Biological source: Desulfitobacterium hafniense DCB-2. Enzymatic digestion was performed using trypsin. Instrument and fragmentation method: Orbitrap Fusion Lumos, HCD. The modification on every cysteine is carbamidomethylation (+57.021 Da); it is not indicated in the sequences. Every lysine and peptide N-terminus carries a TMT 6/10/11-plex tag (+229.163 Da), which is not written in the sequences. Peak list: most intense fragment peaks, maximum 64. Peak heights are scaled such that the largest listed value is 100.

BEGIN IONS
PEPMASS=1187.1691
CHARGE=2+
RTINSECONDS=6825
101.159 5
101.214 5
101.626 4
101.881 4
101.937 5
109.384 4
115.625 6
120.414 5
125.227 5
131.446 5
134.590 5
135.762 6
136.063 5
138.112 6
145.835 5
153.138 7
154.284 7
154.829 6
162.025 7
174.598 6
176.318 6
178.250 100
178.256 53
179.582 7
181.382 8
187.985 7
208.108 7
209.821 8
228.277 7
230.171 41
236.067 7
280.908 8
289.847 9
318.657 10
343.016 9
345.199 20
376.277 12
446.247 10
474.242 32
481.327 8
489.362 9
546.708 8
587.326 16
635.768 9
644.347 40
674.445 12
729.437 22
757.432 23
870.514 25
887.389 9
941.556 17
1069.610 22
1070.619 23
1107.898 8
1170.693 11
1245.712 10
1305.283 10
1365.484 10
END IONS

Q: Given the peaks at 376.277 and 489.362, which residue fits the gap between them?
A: Delta = 113.085; match: leucine or isoleucine (L/I) (residue mass 113.084).

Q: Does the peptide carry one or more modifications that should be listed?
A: Yes. Reportable: oxidation on M13.

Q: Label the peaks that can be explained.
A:
376.277	y(1)
489.362	y(2)
674.445	y(4)
345.199	b(1)
474.242	b(2)
587.326	b(3)
644.347	b(4)
757.432	b(5)
870.514	b(6)
941.556	b(7)
1069.610	b(8)
1070.619	y(8)-CH4SO
446.247	a(2)
729.437	a(5)
230.171	intact tag

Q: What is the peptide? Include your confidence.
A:
  DEIGILAQAVNQM[Oxidation]AANLK, probability 0.99

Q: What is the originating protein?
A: Methyl-accepting chemotaxis sensory transducer (Dhaf_1610, B8FPD3), residues 246 to 263.

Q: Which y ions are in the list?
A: y1, y2 and y4.

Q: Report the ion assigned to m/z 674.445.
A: The peak at m/z 674.445 is y(4): the last 4 residues (ANLK), charge 1+.

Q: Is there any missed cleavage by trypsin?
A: Count: 0.